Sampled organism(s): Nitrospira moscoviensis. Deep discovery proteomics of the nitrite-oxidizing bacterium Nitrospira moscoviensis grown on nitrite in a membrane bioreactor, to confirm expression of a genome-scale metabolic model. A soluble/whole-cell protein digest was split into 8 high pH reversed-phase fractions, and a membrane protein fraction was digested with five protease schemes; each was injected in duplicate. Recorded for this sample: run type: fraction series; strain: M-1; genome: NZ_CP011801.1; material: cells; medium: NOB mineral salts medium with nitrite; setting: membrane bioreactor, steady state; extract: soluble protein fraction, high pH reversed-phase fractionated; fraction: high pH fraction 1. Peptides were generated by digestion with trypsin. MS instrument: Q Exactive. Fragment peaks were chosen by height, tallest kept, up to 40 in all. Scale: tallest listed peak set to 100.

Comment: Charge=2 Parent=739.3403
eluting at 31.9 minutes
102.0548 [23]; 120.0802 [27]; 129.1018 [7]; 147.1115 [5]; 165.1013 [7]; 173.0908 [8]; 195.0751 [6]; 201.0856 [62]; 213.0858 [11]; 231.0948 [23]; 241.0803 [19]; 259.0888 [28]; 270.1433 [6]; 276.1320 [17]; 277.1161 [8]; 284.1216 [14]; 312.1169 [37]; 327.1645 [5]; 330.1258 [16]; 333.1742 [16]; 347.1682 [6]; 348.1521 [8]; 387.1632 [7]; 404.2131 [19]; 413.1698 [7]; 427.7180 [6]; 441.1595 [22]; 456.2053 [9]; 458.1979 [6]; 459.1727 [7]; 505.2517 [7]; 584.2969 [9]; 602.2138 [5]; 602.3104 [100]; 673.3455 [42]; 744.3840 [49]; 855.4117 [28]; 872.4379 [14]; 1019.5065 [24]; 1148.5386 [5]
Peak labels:
a1 102.0548
immonium F 120.0802
y1-H2O 129.1018
y1 147.1115
int(TA) 173.0908
int(EA) 201.0856
a2 231.0948
b2-H2O 241.0803
b2 259.0888
int(APT) 270.1433
int(FQ) 276.1320
int(EF) 277.1161
b3-H2O 312.1169
int(PTAG) 327.1645
b3 330.1258
y3 333.1742
int(FQA) 347.1682
int(AEF) 348.1521
y4 404.2131
y9-H2O++ 427.7180
b4-H2O 441.1595
int(PTAGE) 456.2053
b4 459.1727
y5 505.2517
y6-H2O 584.2969
y6 602.3104
y7 673.3455
y8 744.3840
y9-NH3 855.4117
y9 872.4379
y10 1019.5065
y11 1148.5386
Candidate sequences:
#1 EEAEFQAAPTAGEK | 0.99
Modified residues: none; Formula: C63H96N16O25; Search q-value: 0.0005; Species: Nitrospira moscoviensis; Measured neutral mass: 1476.666 Da